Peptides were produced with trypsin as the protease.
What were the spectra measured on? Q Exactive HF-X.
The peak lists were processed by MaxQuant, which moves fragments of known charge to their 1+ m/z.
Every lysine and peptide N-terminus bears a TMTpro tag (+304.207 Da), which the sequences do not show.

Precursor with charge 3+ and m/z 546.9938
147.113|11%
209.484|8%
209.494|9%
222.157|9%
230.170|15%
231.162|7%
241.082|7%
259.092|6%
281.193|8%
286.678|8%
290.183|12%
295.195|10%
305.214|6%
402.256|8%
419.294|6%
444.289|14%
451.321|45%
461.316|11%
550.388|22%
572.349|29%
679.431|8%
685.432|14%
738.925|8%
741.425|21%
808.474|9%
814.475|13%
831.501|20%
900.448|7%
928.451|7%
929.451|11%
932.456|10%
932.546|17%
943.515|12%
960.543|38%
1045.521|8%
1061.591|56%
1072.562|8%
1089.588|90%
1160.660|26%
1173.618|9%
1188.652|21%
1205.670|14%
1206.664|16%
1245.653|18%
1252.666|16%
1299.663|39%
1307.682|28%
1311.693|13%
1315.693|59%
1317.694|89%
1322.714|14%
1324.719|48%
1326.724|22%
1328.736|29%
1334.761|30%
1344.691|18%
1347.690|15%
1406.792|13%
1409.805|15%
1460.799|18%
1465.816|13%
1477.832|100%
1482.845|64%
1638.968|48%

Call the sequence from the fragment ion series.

Precursor m/z 546.9938 at 3+ works out to 1637.960 Da neutral mass.

The y ions, taken from the C-terminus, build up from water plus a proton (19.018):
y1 451.321: +432.303 = K(+304.21)
y2 550.388: +99.067 = V
y3 679.431: +129.043 = E
y4 808.474: +129.043 = E
From the end of the y ladder to the whole peptide (MH+): 830.49 = a stretch of undetermined residues

Reading from the N-terminal end, the b series starts at a proton (1.007):
b1 461.316: +460.309 = R with the terminal +304.21
b? 831.501: +370.185 = a stretch of undetermined residues
b? 960.543: +129.042 = E
b? 1089.588: +129.045 = E
b? 1188.652: +99.064 = V
What is left from the last b ion to MH+ less water: 432.30 = K(+304.21)

Putting the steps together: R[gap 370.185]EEVK. This is not a full sequence.

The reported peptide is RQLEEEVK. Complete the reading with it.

370.185 = QLE (calculated 370.185)
Peptide mass: 1637.960 Da (calculated).

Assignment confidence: 99%
Peak assignments: y1 = 451.321, y2 = 550.388, y3 = 679.431, y4 = 808.474, b1 = 461.316, b1^2 = 231.162, b4 = 831.501, b5 = 960.543, b6 = 1089.588, b7 = 1188.652, b2-NH3 = 572.349, b2-NH3^2 = 286.678, b3-NH3 = 685.432, b4-NH3 = 814.475, b5-NH3 = 943.515, b6-NH3 = 1072.562, a5 = 932.546, a6 = 1061.591, a7 = 1160.660, prec = 1638.968, tag ion = 305.214